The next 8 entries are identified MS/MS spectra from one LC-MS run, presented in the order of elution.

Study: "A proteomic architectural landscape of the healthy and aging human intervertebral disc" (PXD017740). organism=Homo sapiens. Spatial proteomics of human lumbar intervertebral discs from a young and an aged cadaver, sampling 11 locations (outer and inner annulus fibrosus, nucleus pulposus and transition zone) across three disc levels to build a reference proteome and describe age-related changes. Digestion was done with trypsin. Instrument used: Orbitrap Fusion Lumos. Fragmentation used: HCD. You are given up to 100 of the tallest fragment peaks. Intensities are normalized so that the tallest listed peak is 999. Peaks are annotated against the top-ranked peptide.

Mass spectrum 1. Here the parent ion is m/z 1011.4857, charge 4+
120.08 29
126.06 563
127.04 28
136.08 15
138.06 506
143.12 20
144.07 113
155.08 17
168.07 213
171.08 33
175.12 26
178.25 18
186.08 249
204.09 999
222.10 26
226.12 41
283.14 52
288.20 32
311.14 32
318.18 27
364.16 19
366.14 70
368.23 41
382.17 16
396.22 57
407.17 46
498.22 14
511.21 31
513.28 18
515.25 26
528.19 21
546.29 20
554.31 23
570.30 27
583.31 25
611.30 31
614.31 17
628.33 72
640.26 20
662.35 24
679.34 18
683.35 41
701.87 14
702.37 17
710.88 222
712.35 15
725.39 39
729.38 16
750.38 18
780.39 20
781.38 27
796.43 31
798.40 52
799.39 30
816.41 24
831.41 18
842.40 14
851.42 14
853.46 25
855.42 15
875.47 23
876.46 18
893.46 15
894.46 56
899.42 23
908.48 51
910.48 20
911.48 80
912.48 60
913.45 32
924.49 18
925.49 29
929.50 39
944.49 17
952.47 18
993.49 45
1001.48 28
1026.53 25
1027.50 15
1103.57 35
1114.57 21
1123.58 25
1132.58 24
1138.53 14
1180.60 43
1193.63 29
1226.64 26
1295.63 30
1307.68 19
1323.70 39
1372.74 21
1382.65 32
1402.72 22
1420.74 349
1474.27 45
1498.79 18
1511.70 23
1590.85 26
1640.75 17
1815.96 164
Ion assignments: 138.06 (ox HexNAc fragment), 144.07 (ox HexNAc fragment), 168.07 (ox HexNAc-2H2O), 186.08 (ox HexNAc-H2O), 204.09 (ox HexNAc), 226.12 (int PQ), 283.14 (int PQG), 318.18 (y3), 366.14 (ox HexHexNAc), 396.22 (int IPQG), 498.22 (b5-NH3), 515.25 (b5), 528.19 (ox Hex2HexNAc), 546.29 (y5), 611.30 (b6-NH3), 628.33 (b6), 662.35 (y12++), 683.35 (y6), 701.87 (y13-H2O++), 702.37 (y13-NH3++), 710.88 (y13++), 712.35 (b7-NH3), 729.38 (b7), 796.43 (y7), 798.40 (b8-H2O), 799.39 (b8-NH3), 816.41 (b8), 908.48 (y17++), 911.48 (b9-H2O), 912.48 (b9-NH3), 929.50 (b9), 1193.63 (b12-H2O), 1226.64 (y11), 1307.68 (b13-NH3), 1323.70 (y12), 1372.74 (Y0++), 1402.72 (y13-H2O), 1420.74 (y13), 1474.27 (Y1++), 1590.85 (y15), 1815.96 (y17)
Proposed peptide: IADTN[Glycan:HexNAc4Hex3]ITSIPQGLPPSLTELHLDGNK
Match confidence: probable, 90%
Molecular formula: C170H280N36O76; Calculated monoisotopic mass: 4041.9152 Da; Explained intensity: 67%; Protein: Decorin (DCN, P07585)

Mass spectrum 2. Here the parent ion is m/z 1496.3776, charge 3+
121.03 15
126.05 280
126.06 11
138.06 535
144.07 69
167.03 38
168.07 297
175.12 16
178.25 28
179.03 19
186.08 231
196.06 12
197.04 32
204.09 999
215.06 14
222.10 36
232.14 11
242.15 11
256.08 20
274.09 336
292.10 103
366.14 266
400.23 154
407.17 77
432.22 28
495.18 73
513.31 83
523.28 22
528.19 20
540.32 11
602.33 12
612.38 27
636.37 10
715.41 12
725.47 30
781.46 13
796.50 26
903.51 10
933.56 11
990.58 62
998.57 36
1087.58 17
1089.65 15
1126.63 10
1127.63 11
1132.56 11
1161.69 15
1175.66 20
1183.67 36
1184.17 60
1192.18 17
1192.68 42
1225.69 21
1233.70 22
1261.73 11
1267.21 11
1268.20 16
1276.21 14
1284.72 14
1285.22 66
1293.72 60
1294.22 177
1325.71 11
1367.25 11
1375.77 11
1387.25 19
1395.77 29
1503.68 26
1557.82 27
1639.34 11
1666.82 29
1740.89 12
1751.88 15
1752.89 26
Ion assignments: 138.06 (ox HexNAc fragment), 144.07 (ox HexNAc fragment), 168.07 (ox HexNAc-2H2O), 175.12 (y1), 186.08 (ox HexNAc-H2O), 204.09 (ox HexNAc), 232.14 (y2), 242.15 (b2), 366.14 (ox HexHexNAc), 400.23 (y4), 513.31 (y5), 523.28 (b5-NH3), 528.19 (ox Hex2HexNAc), 540.32 (b5), 612.38 (y6), 636.37 (b6-NH3), 725.47 (y7), 781.46 (b7), 796.50 (y8), 933.56 (y9), 990.58 (y10), 1089.65 (y11), 1192.18 (Y0++), 1192.68 (Y0++ M+1), 1261.73 (y13), 1293.72 (Y1++), 1294.22 (Y1++ M+1), 1375.77 (y14)
Proposed peptide: QLINALQINNTAVGHALVLPAGR plus an N-glycan near 2102 Da; its composition is open, taking the precursor as the M+2 isotope peak
Match confidence: probable, 90%

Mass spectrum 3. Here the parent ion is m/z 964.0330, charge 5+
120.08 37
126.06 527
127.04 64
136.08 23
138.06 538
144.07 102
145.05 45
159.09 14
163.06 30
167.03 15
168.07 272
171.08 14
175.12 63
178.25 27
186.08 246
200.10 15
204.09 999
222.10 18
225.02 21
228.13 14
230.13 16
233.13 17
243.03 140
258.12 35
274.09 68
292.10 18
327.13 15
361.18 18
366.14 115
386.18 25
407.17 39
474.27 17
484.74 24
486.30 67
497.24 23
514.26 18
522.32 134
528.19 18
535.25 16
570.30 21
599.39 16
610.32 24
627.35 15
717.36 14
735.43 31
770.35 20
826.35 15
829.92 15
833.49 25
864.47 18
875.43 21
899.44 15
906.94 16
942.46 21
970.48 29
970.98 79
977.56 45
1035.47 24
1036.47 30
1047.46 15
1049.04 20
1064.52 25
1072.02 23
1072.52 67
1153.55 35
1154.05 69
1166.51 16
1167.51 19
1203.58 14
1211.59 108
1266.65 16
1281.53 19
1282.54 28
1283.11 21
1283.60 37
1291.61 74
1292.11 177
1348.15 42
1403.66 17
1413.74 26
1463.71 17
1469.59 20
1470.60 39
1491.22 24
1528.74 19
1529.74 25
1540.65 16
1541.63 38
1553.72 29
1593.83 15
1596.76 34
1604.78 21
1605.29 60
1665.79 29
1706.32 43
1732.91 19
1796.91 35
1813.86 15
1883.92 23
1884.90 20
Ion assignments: 120.08 (immonium F), 138.06 (ox HexNAc fragment), 144.07 (ox HexNAc fragment), 168.07 (ox HexNAc-2H2O), 175.12 (y1), 186.08 (ox HexNAc-H2O), 204.09 (ox HexNAc), 228.13 (b2), 327.13 (int PND), 366.14 (ox HexHexNAc), 497.24 (b5-NH3), 514.26 (b5), 522.32 (y4), 528.19 (ox Hex2HexNAc), 610.32 (b6-NH3), 627.35 (b6), 735.43 (y6), 770.35 (b7-NH3), 864.47 (y7), 906.94 (y15++), 942.46 (y16++), 977.56 (y8), 1211.59 (y21++), 1266.65 (y11), 1283.11 (y22-NH3++), 1291.61 (y22++), 1292.11 (y22++ M+1), 1348.15 (y23++), 1403.66 (y24-NH3++), 1491.22 (y26++), 1528.74 (y13), 1529.74 (y13 M+1), 1604.78 (Y0++), 1605.29 (Y0++ M+1), 1665.79 (y14), 1706.32 (Y1++), 1883.92 (y16)
Proposed peptide: INGTQIC[Carbamidomethyl]PNDLVAFHDFSSDLENVPHLR with an N-glycan of about 1607 Da, composition not settled, taking the precursor as the M+1 isotope peak
Match confidence: probable, 90%

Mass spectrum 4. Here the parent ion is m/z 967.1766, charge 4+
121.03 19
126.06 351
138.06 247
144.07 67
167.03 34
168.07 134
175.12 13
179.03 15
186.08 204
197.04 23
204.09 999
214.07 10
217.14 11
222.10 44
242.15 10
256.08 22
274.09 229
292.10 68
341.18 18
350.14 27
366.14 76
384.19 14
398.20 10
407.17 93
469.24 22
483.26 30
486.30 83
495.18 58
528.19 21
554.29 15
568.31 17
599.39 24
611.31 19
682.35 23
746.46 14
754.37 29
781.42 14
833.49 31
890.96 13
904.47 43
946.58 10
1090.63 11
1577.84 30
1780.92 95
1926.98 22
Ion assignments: 138.06 (ox HexNAc fragment), 144.07 (ox HexNAc fragment), 168.07 (ox HexNAc-2H2O), 175.12 (y1), 186.08 (ox HexNAc-H2O), 204.09 (ox HexNAc), 217.14 (a2), 274.09 (ox NeuAc-H2O), 292.10 (ox NeuAc), 366.14 (ox HexHexNAc), 486.30 (y4), 528.19 (ox Hex2HexNAc), 599.39 (y5), 746.46 (y6), 833.49 (y7), 890.96 (Y1++), 946.58 (y8), 1090.63 (y10), 1577.84 (Y0), 1780.92 (Y1), 1926.98 (Y1+Fuc)
Proposed peptide: MIENGSLSFLPTLR carrying about 2288 Da of N-glycan of unsettled composition
Match confidence: probable, 90%

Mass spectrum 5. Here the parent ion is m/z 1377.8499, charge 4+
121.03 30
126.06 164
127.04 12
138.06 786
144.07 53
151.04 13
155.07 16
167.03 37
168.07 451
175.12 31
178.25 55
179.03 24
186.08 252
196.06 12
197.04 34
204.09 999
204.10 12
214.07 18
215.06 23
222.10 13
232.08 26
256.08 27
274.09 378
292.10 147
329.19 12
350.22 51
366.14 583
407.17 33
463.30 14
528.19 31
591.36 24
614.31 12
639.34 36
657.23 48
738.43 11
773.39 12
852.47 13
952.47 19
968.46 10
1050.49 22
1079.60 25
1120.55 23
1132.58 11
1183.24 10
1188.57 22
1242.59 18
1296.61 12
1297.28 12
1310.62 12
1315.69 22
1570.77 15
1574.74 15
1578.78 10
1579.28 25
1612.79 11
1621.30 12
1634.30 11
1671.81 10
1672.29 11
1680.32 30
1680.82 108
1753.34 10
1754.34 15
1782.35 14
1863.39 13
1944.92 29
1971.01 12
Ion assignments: 138.06 (ox HexNAc fragment), 144.07 (ox HexNAc fragment), 168.07 (ox HexNAc-2H2O), 175.12 (y1), 186.08 (ox HexNAc-H2O), 204.09 (ox HexNAc), 274.09 (ox NeuAc-H2O), 292.10 (ox NeuAc), 350.22 (b3), 366.14 (ox HexHexNAc), 463.30 (b4), 528.19 (ox Hex2HexNAc), 591.36 (b5), 639.34 (y5), 657.23 (ox HexHexNAcNeuAc), 738.43 (b6), 852.47 (b7), 1079.60 (b9), 1120.55 (Y1+++), 1578.78 (Y0++), 1579.28 (Y0++ M+1), 1680.32 (Y1++), 1680.82 (Y1++ M+1), 1753.34 (Y1+Fuc++)
Proposed peptide: VIHLQFNNIASITDDTFC[Carbamidomethyl]KAN[Glycan:HexNAc4Hex5Fuc1NeuAc2]DTSYIR with an M+1 precursor
Match confidence: probable, 90%
Molecular formula: C228H360N44O110S; Calculated monoisotopic mass: 5506.3650 Da; Explained intensity: 82%; Protein: Mimecan (OGN, P20774)

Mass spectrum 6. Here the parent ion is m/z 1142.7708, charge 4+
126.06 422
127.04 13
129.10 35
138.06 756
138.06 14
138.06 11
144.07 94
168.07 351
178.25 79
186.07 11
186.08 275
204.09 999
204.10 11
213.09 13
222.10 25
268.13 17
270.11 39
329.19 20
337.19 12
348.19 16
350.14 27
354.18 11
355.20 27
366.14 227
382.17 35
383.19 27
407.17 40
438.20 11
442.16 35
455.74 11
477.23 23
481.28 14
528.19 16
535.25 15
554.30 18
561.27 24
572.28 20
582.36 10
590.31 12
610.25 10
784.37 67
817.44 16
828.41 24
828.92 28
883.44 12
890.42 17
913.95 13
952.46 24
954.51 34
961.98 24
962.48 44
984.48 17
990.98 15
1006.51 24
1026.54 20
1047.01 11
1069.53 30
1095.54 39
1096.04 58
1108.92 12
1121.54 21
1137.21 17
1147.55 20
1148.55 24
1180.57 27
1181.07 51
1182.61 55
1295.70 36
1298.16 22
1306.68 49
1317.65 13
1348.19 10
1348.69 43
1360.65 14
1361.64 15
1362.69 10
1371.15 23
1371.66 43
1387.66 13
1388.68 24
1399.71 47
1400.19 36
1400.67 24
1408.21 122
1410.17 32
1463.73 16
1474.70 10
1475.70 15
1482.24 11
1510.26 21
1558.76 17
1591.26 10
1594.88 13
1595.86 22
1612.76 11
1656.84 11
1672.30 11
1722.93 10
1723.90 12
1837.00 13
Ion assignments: 129.10 (y1-H2O), 138.06 (ox HexNAc fragment), 144.07 (ox HexNAc fragment), 168.07 (ox HexNAc-2H2O), 186.08 (ox HexNAc-H2O), 204.09 (ox HexNAc), 348.19 (y3), 366.14 (ox HexHexNAc), 477.23 (y4), 528.19 (ox Hex2HexNAc), 561.27 (b5), 590.31 (y5), 817.44 (y7), 890.42 (b8), 954.51 (y8), 1026.54 (y17++), 1069.53 (y9), 1182.61 (y10), 1295.70 (y11), 1306.68 (Y0++), 1317.65 (b11), 1408.21 (Y1++), 1594.88 (y13), 1722.93 (y14)
Proposed peptide: AFENVTDLQWLILDHNLLENSK carrying about 1956 Da of N-glycan of unsettled composition
Match confidence: probable, 90%

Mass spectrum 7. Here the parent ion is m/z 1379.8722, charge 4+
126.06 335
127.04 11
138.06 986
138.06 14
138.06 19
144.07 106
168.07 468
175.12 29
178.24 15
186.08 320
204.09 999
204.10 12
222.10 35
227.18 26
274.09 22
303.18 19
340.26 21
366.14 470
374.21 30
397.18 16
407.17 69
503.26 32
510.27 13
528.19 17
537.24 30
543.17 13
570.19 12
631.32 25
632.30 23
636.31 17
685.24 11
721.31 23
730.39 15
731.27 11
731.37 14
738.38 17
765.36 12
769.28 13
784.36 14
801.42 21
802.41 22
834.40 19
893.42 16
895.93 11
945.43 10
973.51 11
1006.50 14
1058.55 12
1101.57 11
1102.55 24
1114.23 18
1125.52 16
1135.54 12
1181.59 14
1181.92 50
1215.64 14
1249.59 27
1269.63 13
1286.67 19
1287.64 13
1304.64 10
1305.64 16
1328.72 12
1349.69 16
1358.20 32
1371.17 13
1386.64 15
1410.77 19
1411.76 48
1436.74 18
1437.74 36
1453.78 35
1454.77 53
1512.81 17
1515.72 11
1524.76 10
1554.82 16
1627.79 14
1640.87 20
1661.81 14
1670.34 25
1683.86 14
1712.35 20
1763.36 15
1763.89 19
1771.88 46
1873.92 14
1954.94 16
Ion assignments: 138.06 (ox HexNAc fragment), 144.07 (ox HexNAc fragment), 168.07 (ox HexNAc-2H2O), 175.12 (y1), 186.08 (ox HexNAc-H2O), 204.09 (ox HexNAc), 366.14 (ox HexHexNAc), 397.18 (int PNNA), 510.27 (int PNNAL), 528.19 (ox Hex2HexNAc), 537.24 (y5), 636.31 (y6), 738.38 (b7), 765.36 (y7), 893.42 (y8), 895.93 (y15++), 1006.50 (y9), 1135.54 (y10), 1181.59 (Y1+++), 1181.92 (Y1+++ M+1), 1249.59 (y11), 1386.64 (y12), 1436.74 (b14), 1627.79 (y14), 1670.34 (Y0++), 1771.88 (Y1++)
Proposed peptide: VPNNALEGLENLTALYLQHNEIQEVGSSMR plus an N-glycan near 2175 Da; its composition is open, taking the precursor as the M+2 isotope peak
Match confidence: probable, 90%

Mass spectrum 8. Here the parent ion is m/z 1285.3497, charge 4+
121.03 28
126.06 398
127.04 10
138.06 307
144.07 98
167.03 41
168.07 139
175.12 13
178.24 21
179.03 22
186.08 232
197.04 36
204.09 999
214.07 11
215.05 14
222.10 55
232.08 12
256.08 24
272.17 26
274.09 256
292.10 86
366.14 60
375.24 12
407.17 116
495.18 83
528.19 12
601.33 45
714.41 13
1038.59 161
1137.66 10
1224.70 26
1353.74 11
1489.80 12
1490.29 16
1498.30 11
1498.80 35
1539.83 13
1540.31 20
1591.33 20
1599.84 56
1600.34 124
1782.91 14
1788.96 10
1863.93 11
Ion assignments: 138.06 (ox HexNAc fragment), 144.07 (ox HexNAc fragment), 168.07 (ox HexNAc-2H2O), 175.12 (y1), 186.08 (ox HexNAc-H2O), 204.09 (ox HexNAc), 366.14 (ox HexHexNAc), 375.24 (y3), 528.19 (ox Hex2HexNAc), 601.33 (y5), 714.41 (y6), 1038.59 (y9), 1137.66 (y10), 1224.70 (y11), 1353.74 (y12), 1498.30 (Y0++), 1498.80 (Y0++ M+1), 1599.84 (Y1++), 1600.34 (Y1++ M+1), 1788.96 (y16)
Proposed peptide: LNNLTFLYLDHNALESVPLNLPESLR carrying about 2143 Da of N-glycan of unsettled composition
Match confidence: probable, 90%